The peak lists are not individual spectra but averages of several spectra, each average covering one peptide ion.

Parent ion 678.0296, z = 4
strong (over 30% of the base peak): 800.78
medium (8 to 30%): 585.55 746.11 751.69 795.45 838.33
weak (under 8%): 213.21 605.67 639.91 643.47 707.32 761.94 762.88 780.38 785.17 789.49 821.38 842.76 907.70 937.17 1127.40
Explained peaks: 585.55 is y(10)++; 746.11 is y(18)+++; 213.21 is b(2) +VL; 800.78 is y(20)-H3PO4+++; 838.33 is y(21)-H3PO4+++; 761.94 is b(12)-H2O++; 789.49 is b(20)-H3PO4+++; 751.69 is b(19)-H3PO4+++ or y(19)-H3PO4+++
First choice: VLFDS(ph)SS(ph)EREDDEKDGDHEIVK
Posterior probability: 30%
Alternatives: VLFDS(ph)S(ph)SEREDDEKDGDHEIVK (30%); VLFDSS(ph)S(ph)EREDDEKDGDHEIVK (25%)
The site of the modification is ambiguous.

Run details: Material from Plasmodium falciparum was analysed. The fragments were produced by CID. Fragment m/z values are accurate only to about 0.5.